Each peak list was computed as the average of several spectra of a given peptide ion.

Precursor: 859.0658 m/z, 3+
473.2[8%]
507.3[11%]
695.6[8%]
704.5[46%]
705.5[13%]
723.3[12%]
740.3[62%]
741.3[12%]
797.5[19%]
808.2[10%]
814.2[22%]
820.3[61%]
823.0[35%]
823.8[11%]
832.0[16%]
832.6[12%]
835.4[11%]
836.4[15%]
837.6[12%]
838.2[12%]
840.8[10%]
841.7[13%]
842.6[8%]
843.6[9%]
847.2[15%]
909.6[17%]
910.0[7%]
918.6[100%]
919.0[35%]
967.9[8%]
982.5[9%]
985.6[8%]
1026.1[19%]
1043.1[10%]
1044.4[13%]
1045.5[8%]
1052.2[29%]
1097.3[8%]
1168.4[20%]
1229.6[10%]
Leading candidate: TENQPAVLEDAPDNTETGSVC[Carbamidomethyl]TKV - probable
Theoretical neutral mass: 2574.1755 Da; From protein: Solute carrier family 23 member 1 (Slc23a1, Q9WTW7); Residues: 581-604; Residues whose order the peaks leave open: T1-Q4, P5-A6, L8-E9, D10-A11, P12-S19, C21-K23
What each peak is:
473.2[8%] (b4)
507.3[11%] (y4)
695.6[8%] (unknown)
704.5[46%] (y13++)
705.5[13%] (unknown)
723.3[12%] (b7-NH3)
740.3[62%] (b7 or y14++)
741.3[12%] (unknown)
797.5[19%] (y15++)
808.2[10%] (unknown)
814.2[22%] (unknown)
820.3[61%] (unknown)
823.0[35%] (unknown)
823.8[11%] (unknown)
832.0[16%] (unknown)
832.6[12%] (unknown)
835.4[11%] (b8-H2O)
836.4[15%] (b8-NH3)
837.6[12%] (unknown)
838.2[12%] (unknown)
840.8[10%] (unknown)
841.7[13%] (unknown)
842.6[8%] (unknown)
843.6[9%] (unknown)
847.2[15%] (unknown)
909.6[17%] (y17-H2O++)
910.0[7%] (unknown)
918.6[100%] (y17++)
919.0[35%] (unknown)
967.9[8%] (y18++)
982.5[9%] (b9)
985.6[8%] (b19++)
1026.1[19%] (b20-H2O++)
1043.1[10%] (y20-H2O++)
1044.4[13%] (unknown)
1045.5[8%] (unknown)
1052.2[29%] (y20++)
1097.3[8%] (unknown)
1168.4[20%] (b11)
1229.6[10%] (b23++)

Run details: The material is from Rattus norvegicus. Acquired with CID fragmentation. Fragment tolerance: 0.5 m/z.